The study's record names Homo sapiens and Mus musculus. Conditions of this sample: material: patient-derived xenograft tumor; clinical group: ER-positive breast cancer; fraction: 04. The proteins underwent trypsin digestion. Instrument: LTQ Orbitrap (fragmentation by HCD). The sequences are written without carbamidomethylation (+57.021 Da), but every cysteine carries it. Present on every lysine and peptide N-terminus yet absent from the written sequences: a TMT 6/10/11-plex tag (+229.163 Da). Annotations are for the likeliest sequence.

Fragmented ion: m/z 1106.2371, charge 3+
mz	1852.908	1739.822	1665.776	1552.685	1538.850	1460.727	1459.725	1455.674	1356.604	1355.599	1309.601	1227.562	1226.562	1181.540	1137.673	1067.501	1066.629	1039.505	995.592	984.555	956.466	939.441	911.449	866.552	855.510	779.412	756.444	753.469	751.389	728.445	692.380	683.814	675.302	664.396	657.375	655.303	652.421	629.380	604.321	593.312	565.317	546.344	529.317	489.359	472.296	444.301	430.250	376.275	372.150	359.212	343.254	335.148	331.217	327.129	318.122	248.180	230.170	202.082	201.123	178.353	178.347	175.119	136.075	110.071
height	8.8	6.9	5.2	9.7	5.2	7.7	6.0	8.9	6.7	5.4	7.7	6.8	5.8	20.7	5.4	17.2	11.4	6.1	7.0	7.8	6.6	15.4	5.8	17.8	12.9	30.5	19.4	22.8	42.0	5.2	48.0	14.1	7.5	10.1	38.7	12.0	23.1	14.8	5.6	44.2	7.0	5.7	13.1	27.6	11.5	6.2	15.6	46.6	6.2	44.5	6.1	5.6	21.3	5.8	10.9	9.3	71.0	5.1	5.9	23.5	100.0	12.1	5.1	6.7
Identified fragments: y1 = 376.28 | y2 = 489.36 | y3 = 652.42 | y4 = 753.47 | y5 = 866.55 | y6 = 995.59 | y7 = 1066.63 | y8 = 1137.67 | y12 = 1538.85 | b1 = 359.21 | b2 = 430.25 | b3 = 593.31 | b4 = 692.38 | b5 = 779.41 | b6 = 939.44 | b7 = 1067.50 | b8 = 1181.54 | b9 = 1309.60 | b12 = 1552.69 | b13 = 1665.78 | a1 = 331.22 | a3 = 565.32 | a6 = 911.45 | a7 = 1039.51 | int. LS = 201.12 | int. NS = 202.08 | int. QGAD = 372.15 | Y immonium = 136.08 | intact tag = 230.17
Assignment: EAYVSCQNQGADLLSINSAAELTYLK
ID confidence: very strong, 99%
Mods: only the fixed ones
Backbone bonds with an ion: 20 of 25
Probably co-isolated: ELGQVVECSLDFGLVCR [z=2] - y1 = 175.12 | y2 = 335.15 | b2 = 472.30 | b3 = 529.32 | y5 = 604.32 | b4 = 657.38 | y6 = 751.39 | b5 = 756.44 | b6 = 855.51 | b7 = 984.56 | y10 = 1226.56 | y11 = 1355.60 | b11 = 1459.73